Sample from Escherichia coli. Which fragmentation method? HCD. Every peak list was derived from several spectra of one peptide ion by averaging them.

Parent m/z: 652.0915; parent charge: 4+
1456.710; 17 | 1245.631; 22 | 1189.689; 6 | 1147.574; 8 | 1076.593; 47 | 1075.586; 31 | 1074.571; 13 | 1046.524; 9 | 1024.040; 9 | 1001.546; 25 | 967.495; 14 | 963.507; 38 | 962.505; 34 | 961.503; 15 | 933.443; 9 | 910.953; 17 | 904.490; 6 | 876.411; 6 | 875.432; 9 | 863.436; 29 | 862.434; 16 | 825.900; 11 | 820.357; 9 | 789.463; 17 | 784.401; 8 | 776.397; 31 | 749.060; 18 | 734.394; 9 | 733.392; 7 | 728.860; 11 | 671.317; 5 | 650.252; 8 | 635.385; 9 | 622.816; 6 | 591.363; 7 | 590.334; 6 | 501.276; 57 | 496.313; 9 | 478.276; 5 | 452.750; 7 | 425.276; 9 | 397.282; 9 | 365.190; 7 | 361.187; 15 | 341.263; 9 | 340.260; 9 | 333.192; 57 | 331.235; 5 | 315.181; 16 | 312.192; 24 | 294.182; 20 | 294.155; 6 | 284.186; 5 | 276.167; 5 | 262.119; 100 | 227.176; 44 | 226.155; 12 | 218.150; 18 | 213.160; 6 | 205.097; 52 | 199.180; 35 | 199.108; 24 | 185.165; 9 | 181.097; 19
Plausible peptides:
1. GFGVPTLIAVH[+57.0215]PENDPKGEGMAIAK (confidence 99%)
Modifications: carbamidomethylation on H11
Elemental formula: C116H185N31O35S
Monoisotopic mass: 2604.3370 Da
Protein: Ketol-acid reductoisomerase (NADP(+)) (ilvC, P05793)
Location: 168-192
Fragment annotation:
m/z 205.097: b(2)
m/z 218.150: y(2)
m/z 262.119: b(3)
m/z 294.182: internal PTL-H2O
m/z 312.192: internal PTL
m/z 331.235: y(3)
m/z 333.192: a(4)
m/z 361.187: b(4)
m/z 365.190: internal AVH[+57.0215]
m/z 397.282: internal LIAV
m/z 425.276: internal PTLI
m/z 452.750: y(9)++
m/z 478.276: internal IAVH[+57.0215]
m/z 496.313: internal PTLIA
m/z 501.276: y(10)++
m/z 590.334: y(6)
m/z 728.860: y(14)++
m/z 749.060: y(21)+++
m/z 776.397: y(8)
m/z 825.900: y(15)++
m/z 875.432: y(16)++
m/z 904.490: y(9)
m/z 910.953: y(17)++
m/z 967.495: y(18)++
m/z 1001.546: y(10)
m/z 1024.040: y(19)++
m/z 1456.710: y(14)